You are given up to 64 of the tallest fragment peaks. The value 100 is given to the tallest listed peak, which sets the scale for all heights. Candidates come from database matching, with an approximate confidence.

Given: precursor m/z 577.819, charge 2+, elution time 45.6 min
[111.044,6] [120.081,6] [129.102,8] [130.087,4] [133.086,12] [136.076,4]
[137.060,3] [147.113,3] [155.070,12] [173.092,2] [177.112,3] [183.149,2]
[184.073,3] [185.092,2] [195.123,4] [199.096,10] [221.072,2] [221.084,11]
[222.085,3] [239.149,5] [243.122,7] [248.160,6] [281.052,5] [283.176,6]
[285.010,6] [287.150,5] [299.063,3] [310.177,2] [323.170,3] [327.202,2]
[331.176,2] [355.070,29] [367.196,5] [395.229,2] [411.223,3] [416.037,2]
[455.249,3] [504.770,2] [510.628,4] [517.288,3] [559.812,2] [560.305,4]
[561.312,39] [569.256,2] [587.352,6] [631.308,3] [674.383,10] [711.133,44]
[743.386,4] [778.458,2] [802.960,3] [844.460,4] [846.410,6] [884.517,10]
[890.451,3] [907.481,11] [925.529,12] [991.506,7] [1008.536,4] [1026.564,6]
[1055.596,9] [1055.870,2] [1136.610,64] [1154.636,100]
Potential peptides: {"QTFQRVFTK": "90%"}
Modified residues: none; Chemical formula: C53H83N15O14; Cleavages seen: 7 of 8; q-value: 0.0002; Neutral mass: 1153.623 Da; Order taken from the database: Q4-R5
Annotation: y1 147.113, y2 248.160, y3 395.229, y6 778.458, y7 925.529, y8 1026.564, b5^2 331.176, b7 907.481, b8 1008.536, b8^2 504.770, y1-H2O 129.102, y1-NH3 130.087, b6-NH3 743.386, b7-NH3 890.451, b8-NH3 991.506, p 1154.636, F immonium 120.081

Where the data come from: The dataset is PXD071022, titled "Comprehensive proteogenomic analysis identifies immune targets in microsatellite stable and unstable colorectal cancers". In terms of species, the sample is from Homo sapiens. Sample details: material: primary tumor tissue (colon); clinical group: gastrointestinal stromal tumor; extract: HLA class I peptides (W6/32 immunoprecipitation). The experiment did not involve protease digestion of the sample. Instrument used: Orbitrap Ascend.